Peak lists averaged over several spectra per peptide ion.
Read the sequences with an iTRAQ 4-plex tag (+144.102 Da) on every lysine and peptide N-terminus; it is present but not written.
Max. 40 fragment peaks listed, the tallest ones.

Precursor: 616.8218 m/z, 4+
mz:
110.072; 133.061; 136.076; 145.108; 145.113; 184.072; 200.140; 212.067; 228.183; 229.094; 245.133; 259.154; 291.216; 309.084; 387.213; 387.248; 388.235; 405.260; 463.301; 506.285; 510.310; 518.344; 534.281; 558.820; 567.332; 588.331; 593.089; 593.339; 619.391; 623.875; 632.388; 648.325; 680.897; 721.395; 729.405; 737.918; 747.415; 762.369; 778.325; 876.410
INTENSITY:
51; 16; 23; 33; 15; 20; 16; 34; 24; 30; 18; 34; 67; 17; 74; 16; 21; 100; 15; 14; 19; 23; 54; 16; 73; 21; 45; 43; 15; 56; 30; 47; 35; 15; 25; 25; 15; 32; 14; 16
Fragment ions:
291.216: y1+ +K
405.260: y2+ +N
518.344: y3+ +I
632.388: y4+ +N
747.415: y5+ +D
510.310: y6++ +K
567.332: y7++ +N
623.875: y8++ +L
680.897: y9++ +N
737.918: y10++ +N
259.154: b1+ +N
387.213: b2+ +Q
534.281: b3+ +F
648.325: b4+ +N
762.369: b5+ +N
876.410: b6+ +N
387.248: y2-H2O+
388.235: y2-NH3+
729.405: y5-H2O+
558.820: y7-NH3++
506.285: a3+
229.094: internal NN
145.108: intact tag
Peptide: NQFNNNNNNLNKDNINK
Estimated confidence: very high, 99%
Calculated monoisotopic mass: 2463.2580 Da
Bonds covered: 16 of 16
Order taken from the database: none

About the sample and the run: The sample is from Plasmodium falciparum. The spectra were recorded with HCD fragmentation.